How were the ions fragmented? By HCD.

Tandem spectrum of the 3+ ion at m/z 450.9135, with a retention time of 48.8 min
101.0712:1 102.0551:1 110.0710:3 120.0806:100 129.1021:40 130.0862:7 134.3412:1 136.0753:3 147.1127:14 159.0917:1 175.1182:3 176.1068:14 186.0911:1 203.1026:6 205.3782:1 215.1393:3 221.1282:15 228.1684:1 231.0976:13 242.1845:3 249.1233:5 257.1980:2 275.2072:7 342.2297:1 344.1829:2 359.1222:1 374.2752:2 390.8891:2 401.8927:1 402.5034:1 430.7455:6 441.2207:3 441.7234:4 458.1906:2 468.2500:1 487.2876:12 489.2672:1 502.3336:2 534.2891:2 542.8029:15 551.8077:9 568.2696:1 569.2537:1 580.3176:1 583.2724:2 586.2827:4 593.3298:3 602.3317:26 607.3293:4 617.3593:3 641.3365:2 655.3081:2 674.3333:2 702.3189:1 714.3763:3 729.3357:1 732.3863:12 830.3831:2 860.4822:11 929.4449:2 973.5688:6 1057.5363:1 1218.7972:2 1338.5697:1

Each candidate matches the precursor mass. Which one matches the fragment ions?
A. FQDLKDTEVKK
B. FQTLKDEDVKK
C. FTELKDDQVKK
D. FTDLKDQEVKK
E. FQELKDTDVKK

Which one? C, FTELKDDQVKK. b and y ions with a match: 4 for A, 4 for B, 13 for C, 6 for D and 4 for E.

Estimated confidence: 0.99
Ions assigned:
101.0712: imm(Q)
102.0551: imm(E)
120.0806: imm(F)
129.1021: y1-H2O
130.0862: y1-NH3
147.1127: y1
203.1026: int. TE-CO
221.1282: a2
228.1684: int. VK
231.0976: int. TE
242.1845: int. LK
249.1233: b2
257.1980: y2-H2O
275.2072: y2
344.1829: int. TEL
359.1222: int. DDQ
374.2752: y3
401.8927: y10³⁺
430.7455: y7²⁺
458.1906: int. DDQV
487.2876: y8²⁺
502.3336: y4
542.8029: y9-H2O²⁺
551.8077: y9²⁺
593.3298: y10-H2O²⁺
602.3317: y10²⁺
617.3593: y5
714.3763: y6-H2O
732.3863: y6
860.4822: y7
973.5688: y8